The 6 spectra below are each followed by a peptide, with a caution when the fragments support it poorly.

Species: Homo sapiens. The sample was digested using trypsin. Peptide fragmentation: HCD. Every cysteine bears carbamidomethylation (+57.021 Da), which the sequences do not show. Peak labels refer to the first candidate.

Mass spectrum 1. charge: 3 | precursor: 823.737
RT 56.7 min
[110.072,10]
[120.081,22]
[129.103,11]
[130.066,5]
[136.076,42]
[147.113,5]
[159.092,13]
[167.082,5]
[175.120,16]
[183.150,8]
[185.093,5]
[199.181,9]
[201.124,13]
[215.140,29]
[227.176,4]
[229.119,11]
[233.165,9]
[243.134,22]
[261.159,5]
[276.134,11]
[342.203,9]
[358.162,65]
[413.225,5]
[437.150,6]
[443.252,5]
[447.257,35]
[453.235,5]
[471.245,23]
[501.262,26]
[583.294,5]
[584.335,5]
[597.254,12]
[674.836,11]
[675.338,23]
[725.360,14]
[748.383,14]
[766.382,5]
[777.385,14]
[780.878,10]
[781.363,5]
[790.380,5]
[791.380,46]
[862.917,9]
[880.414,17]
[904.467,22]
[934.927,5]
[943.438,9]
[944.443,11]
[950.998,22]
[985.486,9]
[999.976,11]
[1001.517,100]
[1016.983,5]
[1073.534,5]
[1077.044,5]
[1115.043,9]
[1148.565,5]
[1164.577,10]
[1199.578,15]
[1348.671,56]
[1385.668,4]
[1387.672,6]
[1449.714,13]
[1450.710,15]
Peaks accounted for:
110.072: Imm-H
120.081: Imm-F
136.076: Imm-Y
167.082: internal PS-H2O
175.120: y1
185.093: internal PS
199.181: internal LL-CO
201.124: internal DL-CO
215.140: a2
227.176: internal LL
229.119: internal DL
243.134: b2
276.134: internal FQ
342.203: internal DLL
358.162: b3
413.225: y3
443.252: a4
453.235: b4-H2O
471.245: b4
501.262: y9²⁺
584.335: b5
674.836: y12²⁺
675.338: y12²⁺ 13C
725.360: y13²⁺
780.878: y14-NH3²⁺
791.380: y7
862.917: y15²⁺
904.467: y8
1001.517: y9
1164.577: y10
1199.578: b10-H2O
1348.671: y12
1449.714: y13
1450.710: y13 13C
Best match: LEDLLCFQTPSYPLGGTYTHR selected as M+1 [65%] / LEDLLCFQ[Deamidated]TPSYPLGGTYTHR [25%]
Either deamidation, or the instrument picked a heavier isotope.

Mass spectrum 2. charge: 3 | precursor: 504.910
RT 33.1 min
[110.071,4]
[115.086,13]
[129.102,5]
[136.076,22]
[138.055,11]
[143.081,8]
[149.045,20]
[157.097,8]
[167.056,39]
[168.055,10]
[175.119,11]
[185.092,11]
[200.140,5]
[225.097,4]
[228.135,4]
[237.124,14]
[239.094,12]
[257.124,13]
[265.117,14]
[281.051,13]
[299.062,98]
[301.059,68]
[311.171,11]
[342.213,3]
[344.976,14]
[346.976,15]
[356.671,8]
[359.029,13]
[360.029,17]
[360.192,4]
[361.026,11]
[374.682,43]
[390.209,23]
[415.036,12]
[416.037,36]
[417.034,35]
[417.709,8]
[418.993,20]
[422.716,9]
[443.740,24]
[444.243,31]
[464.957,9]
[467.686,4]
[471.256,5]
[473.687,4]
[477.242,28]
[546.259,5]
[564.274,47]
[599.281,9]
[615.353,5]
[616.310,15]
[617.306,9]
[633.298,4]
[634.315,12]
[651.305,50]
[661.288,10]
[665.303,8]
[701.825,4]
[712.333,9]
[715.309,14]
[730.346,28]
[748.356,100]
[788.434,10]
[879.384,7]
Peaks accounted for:
115.086: a2
136.076: Imm-Y
143.081: b2
175.119: y1
257.124: b3
374.682: y8²⁺
390.209: y4
471.256: b5
477.242: y5
546.259: y6-H2O
564.274: y6
616.310: b6-H2O
633.298: y7-H2O
634.315: b6
651.305: y7
712.333: y14-H2O²⁺
730.346: y8-H2O
748.356: y8
Best match: AANLTYMPSSSGSAR [99%]

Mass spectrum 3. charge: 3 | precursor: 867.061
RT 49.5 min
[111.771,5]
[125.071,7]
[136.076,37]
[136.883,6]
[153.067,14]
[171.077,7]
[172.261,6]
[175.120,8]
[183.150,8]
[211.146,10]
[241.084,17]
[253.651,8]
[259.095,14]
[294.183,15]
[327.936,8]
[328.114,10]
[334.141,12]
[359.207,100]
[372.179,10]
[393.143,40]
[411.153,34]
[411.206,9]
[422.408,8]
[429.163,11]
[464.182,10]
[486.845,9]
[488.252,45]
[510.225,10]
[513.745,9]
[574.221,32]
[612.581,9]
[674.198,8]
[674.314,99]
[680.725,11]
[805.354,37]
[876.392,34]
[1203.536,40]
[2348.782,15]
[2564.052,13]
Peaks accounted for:
136.076: Imm-Y
175.120: y1
183.150: internal LP-CO
211.146: internal LP
241.084: b2-H2O
259.095: b2
328.114: b3-H2O
359.207: y3
429.163: b4-H2O
464.182: internal TSM[Oxidation]Q
488.252: y4
674.314: y6
805.354: y7
876.392: y8
1203.536: y11
Best match: EESTYLPLTSM[Oxidation]QPTEAMGEEPSR [90%]

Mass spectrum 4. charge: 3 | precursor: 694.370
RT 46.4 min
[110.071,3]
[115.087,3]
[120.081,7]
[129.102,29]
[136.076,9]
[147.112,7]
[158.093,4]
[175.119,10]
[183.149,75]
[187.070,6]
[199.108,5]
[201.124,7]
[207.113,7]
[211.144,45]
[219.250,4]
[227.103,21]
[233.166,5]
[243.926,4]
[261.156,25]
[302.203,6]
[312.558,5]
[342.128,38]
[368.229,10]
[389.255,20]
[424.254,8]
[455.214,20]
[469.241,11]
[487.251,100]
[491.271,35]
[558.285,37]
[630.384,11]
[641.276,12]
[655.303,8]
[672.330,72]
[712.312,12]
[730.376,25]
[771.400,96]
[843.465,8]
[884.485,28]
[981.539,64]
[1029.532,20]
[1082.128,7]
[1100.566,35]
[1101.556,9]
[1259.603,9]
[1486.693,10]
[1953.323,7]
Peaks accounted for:
120.081: Imm-F
129.102: y1-H2O
147.112: y1
183.149: internal LP-CO
187.070: internal GQ[Deamidated]
199.108: internal PE-CO
211.144: internal LP
227.103: internal PE
261.156: y3
342.128: internal PED
389.255: b3
424.254: internal PIVN
455.214: internal LPED
469.241: y5-H2O
487.251: y5
491.271: y10²⁺
558.285: y6
641.276: internal PEDIGQ[Deamidated]
655.303: y7-NH3
672.330: y7
730.376: b6
771.400: y8
843.465: b7
884.485: y9
981.539: y10
1029.532: b9
1100.566: b10
Best match: KFLPEDIGQ[Deamidated]APIVNAPEGGK [99%]

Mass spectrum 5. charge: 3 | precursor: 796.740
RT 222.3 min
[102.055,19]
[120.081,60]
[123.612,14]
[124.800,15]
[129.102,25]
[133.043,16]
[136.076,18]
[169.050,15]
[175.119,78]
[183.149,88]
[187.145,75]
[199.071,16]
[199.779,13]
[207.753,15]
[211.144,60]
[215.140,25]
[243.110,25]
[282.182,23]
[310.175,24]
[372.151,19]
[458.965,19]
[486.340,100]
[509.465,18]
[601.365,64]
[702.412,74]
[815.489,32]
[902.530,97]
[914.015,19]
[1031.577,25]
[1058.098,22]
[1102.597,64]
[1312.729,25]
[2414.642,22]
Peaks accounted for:
102.055: Imm-E
133.043: Imm-C(cam)
175.119: y1
183.149: internal PL-CO
187.145: a2
211.144: internal PL
215.140: b2
282.182: internal PLA
486.340: y4
601.365: y5
702.412: y6
815.489: y7
902.530: y8
1031.577: y9
1102.597: y10
1312.729: y12
Best match: TIN[Deamidated]QESCIEPLAESITDVLVR [40%] / TINQ[Deamidated]ESCIEPLAESITDVLVR [35%] / TINQESCIEPLAESITDVLVR selected as M+1 [25%]

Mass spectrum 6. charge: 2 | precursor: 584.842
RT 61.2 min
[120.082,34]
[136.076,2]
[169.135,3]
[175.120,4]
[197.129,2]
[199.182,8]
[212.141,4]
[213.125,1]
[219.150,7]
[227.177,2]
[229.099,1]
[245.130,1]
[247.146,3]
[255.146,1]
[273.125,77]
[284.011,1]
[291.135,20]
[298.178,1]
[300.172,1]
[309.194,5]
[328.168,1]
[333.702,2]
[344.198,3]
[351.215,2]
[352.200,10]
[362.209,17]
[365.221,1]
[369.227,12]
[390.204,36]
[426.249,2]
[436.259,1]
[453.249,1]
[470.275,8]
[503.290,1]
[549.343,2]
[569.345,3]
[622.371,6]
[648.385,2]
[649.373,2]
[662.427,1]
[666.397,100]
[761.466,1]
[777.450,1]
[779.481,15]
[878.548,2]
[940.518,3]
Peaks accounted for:
120.082: Imm-F
169.135: internal PV-CO
175.120: y1
197.129: internal PV
219.150: internal FV-CO
247.146: internal FV
255.146: y2-NH3
273.125: b2-H2O
291.135: b2
298.178: internal PVT
333.702: y6²⁺
351.215: y3-H2O
352.200: y3-NH3
362.209: a3
369.227: y3
390.204: b3
453.249: y4-NH3
470.275: y4
503.290: b4
569.345: y5
648.385: y6-H2O
649.373: y6-NH3
666.397: y6
761.466: y7-H2O
779.481: y7
878.548: y8
Best match: [Acetyl]-TFVLPVTPPR [99%]